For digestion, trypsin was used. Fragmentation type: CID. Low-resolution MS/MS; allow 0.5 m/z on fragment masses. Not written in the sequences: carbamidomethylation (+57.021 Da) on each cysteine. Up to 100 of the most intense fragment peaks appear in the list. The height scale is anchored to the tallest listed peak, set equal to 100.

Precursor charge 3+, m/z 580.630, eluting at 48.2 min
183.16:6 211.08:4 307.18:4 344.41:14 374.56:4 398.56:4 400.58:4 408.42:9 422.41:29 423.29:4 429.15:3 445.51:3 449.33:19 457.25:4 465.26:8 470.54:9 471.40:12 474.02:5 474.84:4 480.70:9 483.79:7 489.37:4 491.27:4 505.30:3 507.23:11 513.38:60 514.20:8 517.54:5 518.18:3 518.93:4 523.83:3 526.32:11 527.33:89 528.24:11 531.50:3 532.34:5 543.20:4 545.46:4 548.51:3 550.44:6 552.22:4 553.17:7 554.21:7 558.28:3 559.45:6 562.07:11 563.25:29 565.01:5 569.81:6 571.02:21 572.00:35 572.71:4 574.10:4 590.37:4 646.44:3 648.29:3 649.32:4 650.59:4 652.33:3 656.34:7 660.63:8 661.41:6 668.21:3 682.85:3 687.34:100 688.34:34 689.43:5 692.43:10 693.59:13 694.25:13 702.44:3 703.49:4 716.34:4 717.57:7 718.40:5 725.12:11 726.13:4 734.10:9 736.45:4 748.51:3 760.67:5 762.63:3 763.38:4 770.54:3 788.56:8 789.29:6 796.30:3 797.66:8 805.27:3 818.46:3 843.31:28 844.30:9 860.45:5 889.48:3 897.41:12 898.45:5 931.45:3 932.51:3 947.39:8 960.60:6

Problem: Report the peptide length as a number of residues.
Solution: The peptide has 15 residues.

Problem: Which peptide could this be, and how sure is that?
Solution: YGAHNYHPLPVAICK
Assignment confidence: 99%

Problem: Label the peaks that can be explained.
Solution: 307.18 y2, 344.41 y6 2+, 422.41 b7 2+, 429.15 b4, 449.33 y8 2+, 470.54 b8 2+, 491.27 y4, 527.33 b9 2+, 543.20 b5, 660.63 b12 2+, 687.34 y6, 688.34 y6 isotope, 725.12 y12 2+, 797.66 b14 2+, 843.31 b7, 844.30 b7 isotope, 897.41 y8, 898.45 y8 isotope

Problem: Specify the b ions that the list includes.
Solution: b4, b5, b7, b8, b9, b12 and b14.

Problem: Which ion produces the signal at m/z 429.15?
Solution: m/z 429.15: b4, the first 4 residues (YGAH), charge 1+.

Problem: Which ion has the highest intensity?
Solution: m/z: 687.34 | Ion: y6 | Description: the last 6 residues (PVAICK), charge 1+

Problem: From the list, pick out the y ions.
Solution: y2, y4, y6, y8 and y12.